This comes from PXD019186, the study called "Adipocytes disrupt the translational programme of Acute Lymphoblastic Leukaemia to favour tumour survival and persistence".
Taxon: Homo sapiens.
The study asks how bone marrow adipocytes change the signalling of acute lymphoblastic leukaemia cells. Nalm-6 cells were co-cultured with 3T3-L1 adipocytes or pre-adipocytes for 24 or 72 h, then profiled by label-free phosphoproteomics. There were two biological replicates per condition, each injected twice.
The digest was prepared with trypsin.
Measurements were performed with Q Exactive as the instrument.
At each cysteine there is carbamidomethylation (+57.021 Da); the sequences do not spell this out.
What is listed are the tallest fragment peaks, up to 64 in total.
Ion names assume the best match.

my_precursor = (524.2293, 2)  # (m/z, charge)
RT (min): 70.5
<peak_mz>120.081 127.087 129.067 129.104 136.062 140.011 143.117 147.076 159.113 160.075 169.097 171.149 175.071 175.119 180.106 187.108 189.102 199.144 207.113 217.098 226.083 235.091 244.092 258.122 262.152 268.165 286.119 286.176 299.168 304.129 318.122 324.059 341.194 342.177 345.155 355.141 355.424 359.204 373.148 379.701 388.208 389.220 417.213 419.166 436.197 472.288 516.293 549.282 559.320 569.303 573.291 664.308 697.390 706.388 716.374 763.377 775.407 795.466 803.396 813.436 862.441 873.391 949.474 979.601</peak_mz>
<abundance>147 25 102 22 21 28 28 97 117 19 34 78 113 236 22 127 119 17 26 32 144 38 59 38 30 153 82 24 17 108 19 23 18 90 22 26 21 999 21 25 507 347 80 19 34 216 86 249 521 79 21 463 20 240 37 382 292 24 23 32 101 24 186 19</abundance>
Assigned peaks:
Imm-F	120.081
a2	147.076
b2	175.071
y1	175.119
b3-98	244.092
y2	262.152
b3-18	324.059
y3-18	341.194
y3-17	342.177
y3	359.204
y7-98^2	388.208
y4	472.288
y5	559.320
y6	706.388
y7-98	775.407
y8-98	862.441
y7	873.391
Hits:
* SSS(+79.97)FSLPSR, very strong
Mods: phosphorylation on S3 | Molecular formula: C41H67N12O18P | Theoretical neutral mass: 1046.4434 Da | Precursor mass error: +0.6 ppm | Bonds covered: 7 of 8 | Species: Homo sapiens